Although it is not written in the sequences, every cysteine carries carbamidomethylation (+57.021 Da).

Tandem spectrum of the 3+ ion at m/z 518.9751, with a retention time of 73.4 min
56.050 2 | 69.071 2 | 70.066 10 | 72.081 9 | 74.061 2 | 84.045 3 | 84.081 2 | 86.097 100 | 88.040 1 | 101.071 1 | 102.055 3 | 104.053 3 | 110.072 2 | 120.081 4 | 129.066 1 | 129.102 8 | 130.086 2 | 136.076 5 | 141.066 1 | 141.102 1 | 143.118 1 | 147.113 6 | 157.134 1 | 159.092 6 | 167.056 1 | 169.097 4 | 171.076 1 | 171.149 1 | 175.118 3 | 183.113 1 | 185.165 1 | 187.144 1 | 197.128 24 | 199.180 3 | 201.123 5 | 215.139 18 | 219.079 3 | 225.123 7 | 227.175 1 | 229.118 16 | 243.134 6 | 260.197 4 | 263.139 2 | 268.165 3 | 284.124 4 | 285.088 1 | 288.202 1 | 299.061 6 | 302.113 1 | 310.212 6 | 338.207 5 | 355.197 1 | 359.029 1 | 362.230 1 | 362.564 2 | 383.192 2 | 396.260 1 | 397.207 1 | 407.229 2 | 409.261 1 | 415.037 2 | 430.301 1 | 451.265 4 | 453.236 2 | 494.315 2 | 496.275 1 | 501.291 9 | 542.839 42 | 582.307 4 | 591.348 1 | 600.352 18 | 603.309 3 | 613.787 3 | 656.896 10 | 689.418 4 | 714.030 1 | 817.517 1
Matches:
  ELIDPAVKGTTGILK 99%
Mods: none
Precursor mass error: +0.4 ppm
Explained intensity: 72%
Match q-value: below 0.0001
Protein match: D-lactaldehyde dehydrogenase (CNAG_02182, J9VN11)
Precursor neutral mass: 1553.903 Da
Order not fixed by the main ion series: E1-L2, A6-V7, G9-T11
Identified fragments: immonium P at 70.066; immonium V at 72.081; y(1)++ at 74.061; immonium E-H2O at 84.045; immonium K-NH3 at 84.081; immonium L/I at 86.097; immonium D at 88.040; a(1) at 102.055; y(1)-H2O at 129.102; y(1)-NH3 at 130.086; internal-PA-CO at 141.102; y(1) at 147.113; internal-PA at 169.097; y(3)++ at 187.144; internal-LI-CO at 199.180; internal-ID-CO at 201.123; a(2) at 215.139; b(2)-H2O at 225.123; internal-LI at 227.175; internal-ID at 229.118; b(2) at 243.134; y(2) at 260.197; internal-PAV at 268.165; internal-DPA at 284.124; b(3)-H2O at 338.207; internal-DPAV at 383.192; internal-PAVK at 396.260; internal-IDPA at 397.207; y(8)++ at 409.261; y(4) at 430.301; b(4)-H2O at 453.236; y(10)++ at 494.315; y(11)++ at 542.839; y(12)-H2O++ at 591.348; y(12)++ at 600.352; y(13)++ at 656.896; y(7) at 689.418; y(8) at 817.517

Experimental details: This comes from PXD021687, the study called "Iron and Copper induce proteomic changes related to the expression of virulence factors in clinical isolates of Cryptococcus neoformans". The sample was obtained from Cryptococcus neoformans VNI. Recorded for this sample: strain: clinical isolate 2807 (VNI); material: cytoplasmic protein extract of yeast cells; medium: minimal medium. Enzymatic digestion was performed using trypsin. Mass spectrometer used: Q Exactive HF.